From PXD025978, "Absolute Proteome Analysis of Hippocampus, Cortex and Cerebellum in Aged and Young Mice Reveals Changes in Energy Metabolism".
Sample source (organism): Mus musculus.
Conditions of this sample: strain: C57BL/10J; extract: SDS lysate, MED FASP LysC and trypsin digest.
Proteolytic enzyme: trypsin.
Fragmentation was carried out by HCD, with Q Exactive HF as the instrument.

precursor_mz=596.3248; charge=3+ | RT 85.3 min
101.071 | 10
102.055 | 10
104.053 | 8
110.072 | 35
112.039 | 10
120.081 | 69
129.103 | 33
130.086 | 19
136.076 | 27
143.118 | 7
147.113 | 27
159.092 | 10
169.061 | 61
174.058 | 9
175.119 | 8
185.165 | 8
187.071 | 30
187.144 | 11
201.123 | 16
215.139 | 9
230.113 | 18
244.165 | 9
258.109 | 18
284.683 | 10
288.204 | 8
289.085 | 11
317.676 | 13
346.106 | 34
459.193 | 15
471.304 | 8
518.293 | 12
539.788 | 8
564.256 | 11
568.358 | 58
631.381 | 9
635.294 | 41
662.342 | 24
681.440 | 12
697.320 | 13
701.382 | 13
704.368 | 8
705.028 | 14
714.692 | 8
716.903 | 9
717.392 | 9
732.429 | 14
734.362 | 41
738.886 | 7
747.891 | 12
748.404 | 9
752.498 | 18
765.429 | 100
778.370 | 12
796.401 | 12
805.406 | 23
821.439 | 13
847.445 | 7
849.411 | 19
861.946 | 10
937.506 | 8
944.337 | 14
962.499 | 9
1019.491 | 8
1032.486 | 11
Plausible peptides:
  [Acetyl]-SGAPPSYSFVALPPRAK: 0.90
Elemental formula: C83H127N21O23 | Precursor error: +6.3 ppm | Matched intensity: 45% | Cleavages seen: 7 of 16 | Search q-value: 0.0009 | Protein: Secernin-1 (Scrn1, Q9CZC8) | Location: 2-18 | Species: Mus musculus
Identified fragments: y1 (147.113), y4 (471.304), y5 (568.358), y5²⁺ (284.683), y6 (681.440), y13²⁺ (716.903), y14²⁺ (765.429), b2 (187.071), b3 (258.109), y1-H2O (129.103), y1-NH3 (130.086), y2-NH3 (201.123), b2-H2O (169.061), a1 (102.055), a3 (230.113), Imm-F (120.081), Imm-Y (136.076)